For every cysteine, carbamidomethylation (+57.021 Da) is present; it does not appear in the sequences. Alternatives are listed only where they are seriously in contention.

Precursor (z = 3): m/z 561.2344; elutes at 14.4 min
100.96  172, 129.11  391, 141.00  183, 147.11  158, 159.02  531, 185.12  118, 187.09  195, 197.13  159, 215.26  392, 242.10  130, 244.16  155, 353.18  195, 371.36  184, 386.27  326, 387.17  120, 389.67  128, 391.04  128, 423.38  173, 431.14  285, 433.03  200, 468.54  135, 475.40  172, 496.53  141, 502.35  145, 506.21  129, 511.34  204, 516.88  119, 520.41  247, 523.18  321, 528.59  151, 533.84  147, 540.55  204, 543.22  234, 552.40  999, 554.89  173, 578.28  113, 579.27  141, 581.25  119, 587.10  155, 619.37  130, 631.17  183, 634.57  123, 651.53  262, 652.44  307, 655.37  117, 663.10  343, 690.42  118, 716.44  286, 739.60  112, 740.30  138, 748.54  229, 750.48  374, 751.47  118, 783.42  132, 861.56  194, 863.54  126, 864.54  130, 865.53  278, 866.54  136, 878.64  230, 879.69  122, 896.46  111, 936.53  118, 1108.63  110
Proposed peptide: DAGNSESASFHQM(+15.99)ER (99%)
Modified residues: oxidation on M13; Precursor mass error: +0.9 ppm; Share of listed intensity explained: 32%; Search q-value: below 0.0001; Source protein: Apical complex lysine methyltransferase (TGME49_216080, A0A125YQK8); Protein positions: 611-625; Organism: Toxoplasma gondii; Measured neutral mass: 1680.681 Da; Stretches of unproven order: A8-S9, Q12-R15
Peaks accounted for:
100.96  172 <n/a>, 129.11  391 <n/a>, 141.00  183 <n/a>, 147.11  158 <n/a>, 159.02  531 <a2>, 185.12  118 <n/a>, 187.09  195 <b2>, 197.13  159 <n/a>, 215.26  392 <n/a>, 242.10  130 <n/a>, 244.16  155 <b3>, 353.18  195 <n/a>, 371.36  184 <n/a>, 386.27  326 <n/a>, 387.17  120 <n/a>, 389.67  128 <n/a>, 391.04  128 <n/a>, 423.38  173 <n/a>, 431.14  285 <n/a>, 433.03  200 <n/a>, 468.54  135 <n/a>, 475.40  172 <n/a>, 496.53  141 <n/a>, 502.35  145 <n/a>, 506.21  129 <n/a>, 511.34  204 <y8++>, 516.88  119 <n/a>, 520.41  247 <n/a>, 523.18  321 <y14+++>, 528.59  151 <n/a>, 533.84  147 <n/a>, 540.55  204 <n/a>, 543.22  234 <b11-H2O++>, 552.40  999 <b11++>, 554.89  173 <y9++>, 578.28  113 <n/a>, 579.27  141 <y4>, 581.25  119 <n/a>, 587.10  155 <n/a>, 619.37  130 <y10++>, 631.17  183 <n/a>, 634.57  123 <n/a>, 651.53  262 <n/a>, 652.44  307 <n/a>, 655.37  117 <n/a>, 663.10  343 <y11++>, 690.42  118 <n/a>, 716.44  286 <y5>, 739.60  112 <n/a>, 740.30  138 <n/a>, 748.54  229 <y13++>, 750.48  374 <n/a>, 751.47  118 <n/a>, 783.42  132 <n/a>, 861.56  194 <n/a>, 863.54  126 <y6>, 864.54  130 <n/a>, 865.53  278 <n/a>, 866.54  136 <n/a>, 878.64  230 <n/a>, 879.69  122 <n/a>, 896.46  111 <n/a>, 936.53  118 <n/a>, 1108.63  110 <y9>

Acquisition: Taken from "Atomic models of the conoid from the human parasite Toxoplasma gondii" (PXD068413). Organism(s): Toxoplasma gondii. Protease for the digest: trypsin. These spectra were measured on Orbitrap Eclipse. Low-resolution MS/MS; allow 0.5 m/z on fragment masses.